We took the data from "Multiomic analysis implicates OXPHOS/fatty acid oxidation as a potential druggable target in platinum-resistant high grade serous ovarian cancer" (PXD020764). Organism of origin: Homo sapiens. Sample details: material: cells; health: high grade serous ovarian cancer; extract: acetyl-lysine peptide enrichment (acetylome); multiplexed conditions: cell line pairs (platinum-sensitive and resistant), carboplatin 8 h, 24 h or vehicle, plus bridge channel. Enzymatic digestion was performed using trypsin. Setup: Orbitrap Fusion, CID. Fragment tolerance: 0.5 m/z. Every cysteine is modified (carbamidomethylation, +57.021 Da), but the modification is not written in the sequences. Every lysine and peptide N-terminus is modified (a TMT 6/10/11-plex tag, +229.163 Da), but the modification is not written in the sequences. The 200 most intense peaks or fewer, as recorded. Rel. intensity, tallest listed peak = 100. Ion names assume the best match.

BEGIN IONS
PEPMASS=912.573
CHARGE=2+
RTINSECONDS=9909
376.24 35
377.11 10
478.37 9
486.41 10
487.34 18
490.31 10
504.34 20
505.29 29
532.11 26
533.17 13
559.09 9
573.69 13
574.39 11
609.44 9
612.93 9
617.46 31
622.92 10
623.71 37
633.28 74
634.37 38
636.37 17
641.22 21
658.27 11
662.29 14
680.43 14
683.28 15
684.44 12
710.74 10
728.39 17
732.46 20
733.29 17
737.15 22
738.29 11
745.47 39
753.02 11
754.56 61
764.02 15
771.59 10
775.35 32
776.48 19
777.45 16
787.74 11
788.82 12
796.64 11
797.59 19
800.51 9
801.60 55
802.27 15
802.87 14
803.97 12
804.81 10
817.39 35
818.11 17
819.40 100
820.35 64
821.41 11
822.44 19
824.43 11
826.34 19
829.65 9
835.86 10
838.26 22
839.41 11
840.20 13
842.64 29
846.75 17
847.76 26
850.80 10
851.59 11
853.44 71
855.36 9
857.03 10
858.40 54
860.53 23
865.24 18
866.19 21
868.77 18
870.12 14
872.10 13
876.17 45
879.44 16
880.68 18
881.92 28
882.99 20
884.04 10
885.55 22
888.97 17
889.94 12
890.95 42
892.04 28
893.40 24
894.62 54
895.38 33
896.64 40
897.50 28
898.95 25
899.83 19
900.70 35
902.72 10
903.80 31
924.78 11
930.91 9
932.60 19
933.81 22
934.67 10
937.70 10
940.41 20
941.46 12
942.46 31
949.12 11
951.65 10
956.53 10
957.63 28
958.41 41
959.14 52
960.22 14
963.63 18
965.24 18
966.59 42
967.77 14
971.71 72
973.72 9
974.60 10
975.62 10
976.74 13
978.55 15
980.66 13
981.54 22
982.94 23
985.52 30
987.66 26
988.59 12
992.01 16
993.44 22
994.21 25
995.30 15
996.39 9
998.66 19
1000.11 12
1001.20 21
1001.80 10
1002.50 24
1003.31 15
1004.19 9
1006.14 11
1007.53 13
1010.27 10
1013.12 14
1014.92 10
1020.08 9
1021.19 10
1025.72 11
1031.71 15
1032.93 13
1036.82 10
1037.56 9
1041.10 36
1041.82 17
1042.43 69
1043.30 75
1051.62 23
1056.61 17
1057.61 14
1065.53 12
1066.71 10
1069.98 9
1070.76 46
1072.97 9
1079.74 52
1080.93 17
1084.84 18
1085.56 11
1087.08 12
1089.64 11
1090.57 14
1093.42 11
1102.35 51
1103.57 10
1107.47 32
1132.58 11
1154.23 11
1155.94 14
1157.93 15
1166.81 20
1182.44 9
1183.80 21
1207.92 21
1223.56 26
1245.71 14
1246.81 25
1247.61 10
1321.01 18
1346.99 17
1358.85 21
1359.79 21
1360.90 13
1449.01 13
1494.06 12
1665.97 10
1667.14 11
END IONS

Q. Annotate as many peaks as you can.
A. 376.24 is y1, 504.34 is y2, 617.46 is y3, 745.47 is y4, 858.40 is y5, 971.71 is y6, 1070.76 is y7, 1183.80 is y8, 478.37 is b2, 754.56 is b4, 853.44 is b5, 966.59 is b6, 1079.74 is b7, 487.34 is y2-NH3, 903.80 is precursor-H2O++, 377.11 is y1 M+1, 967.77 is b6 M+1, 1080.93 is b7 M+1

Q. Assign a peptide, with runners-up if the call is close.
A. TFYLVLLQLQK
P(correct): 99%

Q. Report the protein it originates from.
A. Charged multivesicular body protein 7 (CHMP7, Q8WUX9), residues 196 to 206.

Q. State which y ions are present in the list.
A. y1, y2, y3, y4, y5, y6, y7 and y8.

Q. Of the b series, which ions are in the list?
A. b2, b4, b5, b6 and b7.